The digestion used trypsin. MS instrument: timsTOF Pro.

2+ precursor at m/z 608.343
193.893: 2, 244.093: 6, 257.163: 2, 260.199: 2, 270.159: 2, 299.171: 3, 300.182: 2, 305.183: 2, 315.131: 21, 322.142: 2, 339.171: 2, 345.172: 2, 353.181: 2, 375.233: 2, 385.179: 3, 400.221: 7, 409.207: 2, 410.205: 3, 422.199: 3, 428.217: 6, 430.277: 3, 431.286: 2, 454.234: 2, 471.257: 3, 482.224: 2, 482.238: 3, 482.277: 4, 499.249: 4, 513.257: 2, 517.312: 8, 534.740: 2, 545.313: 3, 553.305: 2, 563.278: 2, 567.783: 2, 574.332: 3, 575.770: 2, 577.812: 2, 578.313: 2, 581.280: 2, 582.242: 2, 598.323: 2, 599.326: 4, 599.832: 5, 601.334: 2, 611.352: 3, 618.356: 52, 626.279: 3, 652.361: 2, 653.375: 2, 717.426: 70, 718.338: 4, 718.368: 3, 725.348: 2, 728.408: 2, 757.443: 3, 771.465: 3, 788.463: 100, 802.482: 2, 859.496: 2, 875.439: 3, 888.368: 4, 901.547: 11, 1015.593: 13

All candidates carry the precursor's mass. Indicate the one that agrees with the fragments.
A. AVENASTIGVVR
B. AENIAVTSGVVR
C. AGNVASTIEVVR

B, that is, AENIAVTSGVVR.

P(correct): 0.99
Interpreted peaks:
244.093	internal EN
257.163	y2-NH3
299.171	internal NIA
315.131	b3
400.221	a4
410.205	b4-H2O
428.217	b4
430.277	y4
471.257	a5
482.224	b5-NH3
499.249	b5
517.312	y5
598.323	b6
599.326	precursor-H2O^2
599.832	precursor-NH3^2
601.334	y6-NH3
618.356	y6
717.426	y7
788.463	y8
901.547	y9
1015.593	y10